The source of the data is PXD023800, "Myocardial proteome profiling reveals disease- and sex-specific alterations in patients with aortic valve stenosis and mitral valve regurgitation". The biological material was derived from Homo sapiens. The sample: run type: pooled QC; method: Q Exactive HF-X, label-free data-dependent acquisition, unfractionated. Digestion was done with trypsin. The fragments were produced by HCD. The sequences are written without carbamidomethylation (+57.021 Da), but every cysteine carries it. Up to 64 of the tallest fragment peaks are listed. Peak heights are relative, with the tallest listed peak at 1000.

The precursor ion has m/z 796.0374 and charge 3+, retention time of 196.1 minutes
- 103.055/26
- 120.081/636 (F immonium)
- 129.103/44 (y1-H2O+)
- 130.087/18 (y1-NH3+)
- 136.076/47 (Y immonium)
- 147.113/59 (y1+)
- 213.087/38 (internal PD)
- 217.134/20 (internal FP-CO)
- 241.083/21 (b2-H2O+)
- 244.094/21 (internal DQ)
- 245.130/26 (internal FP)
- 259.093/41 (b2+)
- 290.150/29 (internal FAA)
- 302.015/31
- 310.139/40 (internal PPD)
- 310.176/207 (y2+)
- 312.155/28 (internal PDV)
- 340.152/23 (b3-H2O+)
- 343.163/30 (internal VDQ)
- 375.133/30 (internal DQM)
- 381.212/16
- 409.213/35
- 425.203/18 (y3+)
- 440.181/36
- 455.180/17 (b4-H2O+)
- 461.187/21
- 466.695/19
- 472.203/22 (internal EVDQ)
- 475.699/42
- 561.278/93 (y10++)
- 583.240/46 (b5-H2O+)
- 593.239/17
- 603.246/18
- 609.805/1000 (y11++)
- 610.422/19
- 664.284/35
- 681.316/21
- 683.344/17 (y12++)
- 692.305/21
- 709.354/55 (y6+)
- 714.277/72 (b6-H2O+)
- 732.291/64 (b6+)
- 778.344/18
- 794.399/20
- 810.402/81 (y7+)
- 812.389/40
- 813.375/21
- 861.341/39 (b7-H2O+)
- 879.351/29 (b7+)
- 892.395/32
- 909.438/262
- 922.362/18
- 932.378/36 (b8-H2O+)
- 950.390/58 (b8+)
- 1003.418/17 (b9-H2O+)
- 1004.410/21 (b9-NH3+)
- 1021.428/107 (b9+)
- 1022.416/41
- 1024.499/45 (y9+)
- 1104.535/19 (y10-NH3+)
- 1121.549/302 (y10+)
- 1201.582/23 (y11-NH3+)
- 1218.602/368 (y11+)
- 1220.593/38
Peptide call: EEVDQMFAAFPPDVTGNLDYK
P(correct): 99%
Chemical formula: C107H156N24O36S | Calculated monoisotopic mass: 2385.0835 Da | Mass error: +2.9 ppm | Cleavages seen: 13 of 20 | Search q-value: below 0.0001 | Protein: Myosin regulatory light chain 2, ventricular/cardiac muscle isoform (MYL2, P10916) | Location: 133-153 | Measured neutral mass: 2385.090 Da | Order not fixed by the main ion series: V3-M6, D13-V14, G16-L18